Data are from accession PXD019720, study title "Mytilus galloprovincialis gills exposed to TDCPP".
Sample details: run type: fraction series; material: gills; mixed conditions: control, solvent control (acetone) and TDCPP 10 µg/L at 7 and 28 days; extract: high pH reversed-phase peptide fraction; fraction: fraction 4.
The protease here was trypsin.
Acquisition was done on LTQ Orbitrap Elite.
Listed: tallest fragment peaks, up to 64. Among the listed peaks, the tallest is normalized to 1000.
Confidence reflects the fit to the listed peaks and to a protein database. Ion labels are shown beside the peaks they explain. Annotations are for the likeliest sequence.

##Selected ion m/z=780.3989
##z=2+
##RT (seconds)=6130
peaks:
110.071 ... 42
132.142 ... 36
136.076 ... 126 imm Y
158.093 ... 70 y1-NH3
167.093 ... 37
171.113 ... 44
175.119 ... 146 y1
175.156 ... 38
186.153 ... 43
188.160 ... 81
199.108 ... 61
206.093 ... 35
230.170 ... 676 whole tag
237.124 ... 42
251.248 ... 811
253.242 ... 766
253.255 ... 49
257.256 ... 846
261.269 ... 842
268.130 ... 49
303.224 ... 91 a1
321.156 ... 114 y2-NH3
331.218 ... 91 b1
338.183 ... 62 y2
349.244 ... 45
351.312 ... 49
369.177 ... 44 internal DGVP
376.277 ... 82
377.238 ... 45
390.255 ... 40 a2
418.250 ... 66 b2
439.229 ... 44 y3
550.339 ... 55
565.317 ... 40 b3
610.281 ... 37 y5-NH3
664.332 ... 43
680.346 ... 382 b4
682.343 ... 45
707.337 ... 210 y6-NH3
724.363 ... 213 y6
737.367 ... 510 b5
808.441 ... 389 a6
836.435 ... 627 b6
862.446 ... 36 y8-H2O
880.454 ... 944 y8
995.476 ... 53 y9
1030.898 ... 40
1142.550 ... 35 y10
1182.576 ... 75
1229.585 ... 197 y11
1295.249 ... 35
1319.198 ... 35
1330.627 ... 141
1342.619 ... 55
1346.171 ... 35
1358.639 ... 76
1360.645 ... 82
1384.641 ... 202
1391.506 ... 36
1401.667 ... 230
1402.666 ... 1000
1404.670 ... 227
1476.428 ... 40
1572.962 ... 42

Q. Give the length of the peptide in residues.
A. The peptide is 12 residues long.

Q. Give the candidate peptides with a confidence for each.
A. (tmt)-TSFDGVPTSTYR
Posterior probability: 99%

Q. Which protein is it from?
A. Domain of unknown function with conserved HDNR motif domain-containing protein (MGAL_10B056787, A0A8B6DWI9), residues 145 to 156.

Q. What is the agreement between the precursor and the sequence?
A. Computed m/z 780.3988, giving +0.1 ppm error.